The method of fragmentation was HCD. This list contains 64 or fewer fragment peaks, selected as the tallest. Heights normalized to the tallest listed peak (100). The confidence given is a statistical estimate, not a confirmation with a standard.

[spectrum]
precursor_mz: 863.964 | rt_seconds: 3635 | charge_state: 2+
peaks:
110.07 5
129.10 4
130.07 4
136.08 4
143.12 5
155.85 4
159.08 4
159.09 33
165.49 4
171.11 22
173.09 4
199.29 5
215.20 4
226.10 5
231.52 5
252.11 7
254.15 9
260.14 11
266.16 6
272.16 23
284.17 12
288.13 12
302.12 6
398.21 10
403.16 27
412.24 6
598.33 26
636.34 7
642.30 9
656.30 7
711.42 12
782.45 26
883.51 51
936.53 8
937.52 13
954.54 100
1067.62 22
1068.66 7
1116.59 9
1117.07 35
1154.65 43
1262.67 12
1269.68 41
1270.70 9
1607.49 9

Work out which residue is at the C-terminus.
Lysine, K.

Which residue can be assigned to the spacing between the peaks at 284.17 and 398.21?
Observed difference: 114.04. Matching residue: asparagine (N). Residue mass: 114.04.

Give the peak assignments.
y2+ 284.17
y3+ 398.21
y5+ 598.33
y6+ 711.42
y7+ 782.45
y8+ 883.51
y9+ 954.54
y10+ 1067.62
y11+ 1154.65
y12+ 1269.68
b2+ 171.11
b3+ 272.16
y1-H2O+ 129.10
y2-H2O+ 266.16
y9-H2O+ 936.53
y9-NH3+ 937.52
b3-H2O+ 254.15
b6-H2O+ 642.30
a2+ 143.12
internal AT 173.09
internal NH 252.11
internal TW-CO 260.14
internal TW 288.13
internal WD 302.12
internal TWD 403.16
immonium H 110.07
immonium W 159.09

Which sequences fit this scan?
VATWDSIATALSLNHK [confident, 99%]

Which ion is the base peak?
m/z 954.54 is due to y9+, that is, the last 9 residues (ATALSLNHK), charge 1+.

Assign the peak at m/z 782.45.
The peak at m/z 782.45 belongs to y7+, i.e. the last 7 residues (ALSLNHK), charge 1+.

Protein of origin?
Glutamyl aminopeptidase (ENPEP, Q07075), residues 633 to 648.

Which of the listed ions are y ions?
y2, y3, y5, y6, y7, y8, y9, y10, y11 and y12.